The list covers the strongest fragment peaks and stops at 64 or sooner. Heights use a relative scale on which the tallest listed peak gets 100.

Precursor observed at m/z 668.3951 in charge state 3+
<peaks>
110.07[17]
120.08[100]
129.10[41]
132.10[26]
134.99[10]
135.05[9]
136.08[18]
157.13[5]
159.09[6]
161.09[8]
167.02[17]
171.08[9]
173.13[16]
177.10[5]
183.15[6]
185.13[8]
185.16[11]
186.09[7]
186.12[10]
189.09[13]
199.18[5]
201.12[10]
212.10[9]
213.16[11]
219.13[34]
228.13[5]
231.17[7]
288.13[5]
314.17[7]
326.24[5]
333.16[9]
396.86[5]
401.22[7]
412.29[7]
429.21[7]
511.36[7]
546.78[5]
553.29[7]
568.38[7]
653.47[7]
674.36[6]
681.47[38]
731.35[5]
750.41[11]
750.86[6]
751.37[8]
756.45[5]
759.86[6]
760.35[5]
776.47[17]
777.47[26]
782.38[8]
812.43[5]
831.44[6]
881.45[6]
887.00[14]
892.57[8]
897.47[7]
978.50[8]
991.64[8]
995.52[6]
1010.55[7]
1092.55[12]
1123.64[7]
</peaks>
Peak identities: 120.08 immonium F | 132.10 y1 | 213.16 y2-H2O | 231.17 y2 | 412.29 b4 | 511.36 b5 | 568.38 b6 | 653.47 a7 | 681.47 b7 | 756.45 b15^2+ | 887.00 b17^2+ | 892.57 b9 | 991.64 b10 | 995.52 y9-NH3
Call: KIGIVGLPNVGKSTFFNVL (99%)
Elemental formula: C95H155N23O24
Cleavages seen: 9 of 18
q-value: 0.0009
Protein: Obg-like ATPase 1 (OLA1, Q9NTK5)
Residues: 24-42
Neutral mass: 2002.163 Da
Order not fixed by the main ion series: K1-I4, P8-N9, G11-F15, F16-N17

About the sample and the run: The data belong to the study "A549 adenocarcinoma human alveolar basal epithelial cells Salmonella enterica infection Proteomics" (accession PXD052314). The study covers Escherichia coli and Homo sapiens. The sample: strain: A549; material: cells. The spectra come from peptides that were not subjected to protease digestion. These are HCD spectra acquired on Orbitrap Exploris 480.